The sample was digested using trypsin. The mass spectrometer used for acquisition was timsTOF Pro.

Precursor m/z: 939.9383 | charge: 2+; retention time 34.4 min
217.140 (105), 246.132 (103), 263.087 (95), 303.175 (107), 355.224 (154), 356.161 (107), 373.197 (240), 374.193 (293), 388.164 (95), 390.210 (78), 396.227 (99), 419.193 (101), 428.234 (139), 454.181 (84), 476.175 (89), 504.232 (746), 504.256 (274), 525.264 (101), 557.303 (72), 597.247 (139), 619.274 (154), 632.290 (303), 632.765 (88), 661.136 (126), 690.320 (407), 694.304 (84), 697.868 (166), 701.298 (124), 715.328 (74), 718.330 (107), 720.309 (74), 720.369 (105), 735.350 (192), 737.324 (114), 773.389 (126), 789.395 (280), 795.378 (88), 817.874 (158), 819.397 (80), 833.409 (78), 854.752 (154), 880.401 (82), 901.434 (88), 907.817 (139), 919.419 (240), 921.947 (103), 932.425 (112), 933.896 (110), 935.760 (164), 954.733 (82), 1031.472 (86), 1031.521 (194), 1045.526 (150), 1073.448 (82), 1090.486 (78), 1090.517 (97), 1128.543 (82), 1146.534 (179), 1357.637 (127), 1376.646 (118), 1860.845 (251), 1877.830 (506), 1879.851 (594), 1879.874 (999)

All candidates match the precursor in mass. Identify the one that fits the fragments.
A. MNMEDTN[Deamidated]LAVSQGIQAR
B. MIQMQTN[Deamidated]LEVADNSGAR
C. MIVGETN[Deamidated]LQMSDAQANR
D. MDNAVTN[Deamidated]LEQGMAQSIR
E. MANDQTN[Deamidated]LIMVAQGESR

Answer: B, MIQMQTN[Deamidated]LEVADNSGAR.

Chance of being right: 98%
Marked peaks: 217.140 is a2, 303.175 is y3, 356.161 is b3-NH3, 373.197 is b3, 388.164 is int(QMQ), 390.210 is y4, 504.232 is b4, 504.256 is y5, 619.274 is y6, 632.290 is b5, 690.320 is y7, 715.328 is b6-H2O, 789.395 is y8, 817.874 is y15++, 1031.521 is y10, 1073.448 is b9-NH3, 1090.486 is b9, 1128.543 is y11-H2O, 1146.534 is y11, 1357.637 is b12-H2O